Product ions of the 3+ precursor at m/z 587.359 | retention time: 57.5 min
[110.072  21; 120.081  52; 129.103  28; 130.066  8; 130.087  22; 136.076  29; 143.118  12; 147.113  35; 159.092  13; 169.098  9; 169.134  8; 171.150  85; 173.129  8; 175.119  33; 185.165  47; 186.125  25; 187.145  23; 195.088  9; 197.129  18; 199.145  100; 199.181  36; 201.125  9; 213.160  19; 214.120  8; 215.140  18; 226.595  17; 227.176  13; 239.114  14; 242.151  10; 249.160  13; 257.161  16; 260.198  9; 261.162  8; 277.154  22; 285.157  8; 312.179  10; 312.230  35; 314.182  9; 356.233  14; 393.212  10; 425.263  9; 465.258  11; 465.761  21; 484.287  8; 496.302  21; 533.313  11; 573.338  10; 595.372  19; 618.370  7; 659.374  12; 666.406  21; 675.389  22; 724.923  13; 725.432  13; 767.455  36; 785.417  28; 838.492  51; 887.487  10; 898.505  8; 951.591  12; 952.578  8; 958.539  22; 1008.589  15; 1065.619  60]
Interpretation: VVIVGGGIGGLATAVALHR
Match probability: 99%
Modified residues: none
Elemental formula: C79H138N24O21
Calculated mass: 1759.0468 Da
Explained intensity: 50%
Bond coverage: 13 of 18
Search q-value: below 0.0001
Neutral mass: 1759.055 Da
Order not shown by the fragments: G7-I8, G9-L11
Assignments: 110.072 is immonium H; 171.150 is a(2); 175.119 is y(1); 185.165 is int(VI-CO); 199.145 is b(2); 213.160 is int(VI); 214.120 is int(VGG); 242.151 is int(GLA); 285.157 is int(GGGI); 312.179 is y(2); 312.230 is b(3); 425.263 is y(3); 496.302 is y(4); 533.313 is y(11)²⁺; 595.372 is y(5); 618.370 is y(13)²⁺; 666.406 is y(6); 675.389 is y(15)²⁺; 724.923 is y(16)²⁺; 725.432 is y(16)²⁺ isotope; 767.455 is y(7); 838.492 is y(8); 1065.619 is y(11)

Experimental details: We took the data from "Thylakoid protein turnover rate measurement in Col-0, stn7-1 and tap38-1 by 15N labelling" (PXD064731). The analysed material came from Arabidopsis thaliana. Sample conditions: strain: Col-0; genotype: wild type; treatment: 15N metabolic labelling. The protease here was trypsin. Measured on Orbitrap Exploris 240 (HCD).